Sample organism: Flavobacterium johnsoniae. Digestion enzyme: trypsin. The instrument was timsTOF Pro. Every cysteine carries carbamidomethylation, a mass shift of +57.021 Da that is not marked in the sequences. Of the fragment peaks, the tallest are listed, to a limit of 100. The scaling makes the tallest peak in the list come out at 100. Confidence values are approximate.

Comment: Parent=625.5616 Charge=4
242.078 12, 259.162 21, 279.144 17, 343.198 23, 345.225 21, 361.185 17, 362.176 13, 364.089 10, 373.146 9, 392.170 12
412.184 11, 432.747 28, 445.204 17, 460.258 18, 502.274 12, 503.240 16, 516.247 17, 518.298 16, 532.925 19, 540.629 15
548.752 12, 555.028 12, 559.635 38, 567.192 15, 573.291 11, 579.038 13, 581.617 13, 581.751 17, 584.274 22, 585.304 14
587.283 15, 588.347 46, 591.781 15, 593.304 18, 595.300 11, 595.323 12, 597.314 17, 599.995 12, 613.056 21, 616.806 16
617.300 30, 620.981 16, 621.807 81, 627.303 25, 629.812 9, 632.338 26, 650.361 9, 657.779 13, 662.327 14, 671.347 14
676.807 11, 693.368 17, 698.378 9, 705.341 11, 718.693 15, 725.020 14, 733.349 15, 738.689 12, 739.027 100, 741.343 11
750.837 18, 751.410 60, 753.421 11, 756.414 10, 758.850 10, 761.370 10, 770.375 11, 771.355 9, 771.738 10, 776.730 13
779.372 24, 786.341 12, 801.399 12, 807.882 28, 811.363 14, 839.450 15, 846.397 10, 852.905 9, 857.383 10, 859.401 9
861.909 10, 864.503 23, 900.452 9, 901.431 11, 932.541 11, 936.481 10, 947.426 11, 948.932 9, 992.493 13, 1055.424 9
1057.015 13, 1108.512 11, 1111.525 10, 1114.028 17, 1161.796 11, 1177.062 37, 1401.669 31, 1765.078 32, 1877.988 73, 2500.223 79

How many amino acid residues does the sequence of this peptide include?
It has 21 residues.

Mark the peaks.
y3 +GLR 345.225, y4 +D 460.258, y5 +K 588.347, y6 +Y 751.410, y7 +I 864.503, y7++ 432.747, y12 1401.669, y13++ +D 758.850, y17++ 992.493, y18++ +E 1057.015, y19+++ +T 738.689, y20++++ +V 579.038, b4 516.247, b11++ 621.807, b16-H2O++ 947.426

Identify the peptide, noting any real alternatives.
* WVTENKKPDGSDYDIYKDGLR 0.99